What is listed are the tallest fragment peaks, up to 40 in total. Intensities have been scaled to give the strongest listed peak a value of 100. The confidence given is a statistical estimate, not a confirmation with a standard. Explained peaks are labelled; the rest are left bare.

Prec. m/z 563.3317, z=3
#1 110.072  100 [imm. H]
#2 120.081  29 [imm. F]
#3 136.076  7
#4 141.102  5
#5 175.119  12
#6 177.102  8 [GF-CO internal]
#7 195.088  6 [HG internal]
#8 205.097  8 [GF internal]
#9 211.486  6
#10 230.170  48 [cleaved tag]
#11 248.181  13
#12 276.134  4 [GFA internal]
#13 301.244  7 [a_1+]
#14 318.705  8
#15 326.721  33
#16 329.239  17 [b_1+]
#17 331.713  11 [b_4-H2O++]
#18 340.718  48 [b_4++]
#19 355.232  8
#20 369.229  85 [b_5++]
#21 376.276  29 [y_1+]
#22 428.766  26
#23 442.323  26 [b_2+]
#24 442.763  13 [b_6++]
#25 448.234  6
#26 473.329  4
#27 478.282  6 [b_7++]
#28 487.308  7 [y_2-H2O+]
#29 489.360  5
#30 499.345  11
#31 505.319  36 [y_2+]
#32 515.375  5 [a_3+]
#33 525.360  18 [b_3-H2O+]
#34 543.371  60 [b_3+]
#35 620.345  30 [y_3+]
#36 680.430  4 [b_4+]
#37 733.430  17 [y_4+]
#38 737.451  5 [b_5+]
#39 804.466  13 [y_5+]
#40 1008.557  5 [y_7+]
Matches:
1) [TMT6plex]-VLTHGFALDEK[TMT6plex]	very high
Mods: a TMT 6/10/11-plex tag on the N-terminus and a TMT 6/10/11-plex tag on K11 | Elemental formula: C72[13C]8H128N16[15N]2O21 | Calculated monoisotopic mass: 1686.9711 Da | Mass error: +1.3 ppm | Intensity explained: 82% | Bonds covered: 10 of 10 | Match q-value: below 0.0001 | Protein: Isoleucine--tRNA ligase (ileS, Q5N1G1) | Protein positions: 592-602 | Species: Synechococcus sp.

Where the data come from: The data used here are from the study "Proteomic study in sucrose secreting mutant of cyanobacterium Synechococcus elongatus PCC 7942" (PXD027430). Origin (species): Synechococcus elongatus PCC 7942 = FACHB-805. Experimental condition: strain: PCC 7942. Proteins were subjected to digestion with trypsin. Which instrument? Q Exactive HF.